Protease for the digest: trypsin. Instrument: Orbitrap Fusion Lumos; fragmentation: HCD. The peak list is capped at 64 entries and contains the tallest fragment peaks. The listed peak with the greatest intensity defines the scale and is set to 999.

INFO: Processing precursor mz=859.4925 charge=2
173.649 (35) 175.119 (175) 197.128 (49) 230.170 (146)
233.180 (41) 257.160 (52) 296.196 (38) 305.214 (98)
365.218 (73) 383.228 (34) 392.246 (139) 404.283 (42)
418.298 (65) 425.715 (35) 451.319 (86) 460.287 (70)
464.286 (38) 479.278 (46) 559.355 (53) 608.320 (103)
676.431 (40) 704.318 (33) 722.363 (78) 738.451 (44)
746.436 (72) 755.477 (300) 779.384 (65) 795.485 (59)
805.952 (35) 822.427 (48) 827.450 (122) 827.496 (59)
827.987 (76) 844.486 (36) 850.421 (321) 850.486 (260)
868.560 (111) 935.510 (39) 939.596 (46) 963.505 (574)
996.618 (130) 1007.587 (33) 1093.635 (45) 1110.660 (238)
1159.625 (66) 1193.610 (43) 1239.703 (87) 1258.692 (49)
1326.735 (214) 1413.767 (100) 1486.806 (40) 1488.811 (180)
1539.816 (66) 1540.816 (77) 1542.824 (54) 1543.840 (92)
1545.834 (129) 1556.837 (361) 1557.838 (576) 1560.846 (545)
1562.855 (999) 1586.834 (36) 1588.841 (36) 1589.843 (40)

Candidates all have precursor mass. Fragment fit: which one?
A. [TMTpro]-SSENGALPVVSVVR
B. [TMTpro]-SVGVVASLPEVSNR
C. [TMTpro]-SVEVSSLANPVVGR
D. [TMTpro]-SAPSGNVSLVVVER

A: [TMTpro]-SSENGALPVVSVVR.

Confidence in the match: 0.99
Peak annotations:
| m/z | ion |
|---|---|
| 175.119 | y1 |
| 197.128 | int PV |
| 257.160 | y2-NH3 |
| 296.196 | int PVV |
| 305.214 | cleaved tag |
| 383.228 | int PVVS |
| 392.246 | b1 |
| 460.287 | y4 |
| 479.278 | b2 |
| 559.355 | y5 |
| 608.320 | b3 |
| 722.363 | b4 |
| 738.451 | y7-NH3 |
| 755.477 | y7 |
| 779.384 | b5 |
| 822.427 | a6 |
| 850.421 | b6 |
| 850.486 | p-H2O++ |
| 868.560 | y8 |
| 935.510 | a7 |
| 939.596 | y9 |
| 963.505 | b7 |
| 996.618 | y10 |
| 1093.635 | y11-NH3 |
| 1110.660 | y11 |
| 1159.625 | b9 |
| 1239.703 | y12 |
| 1258.692 | b10 |
| 1326.735 | y13 |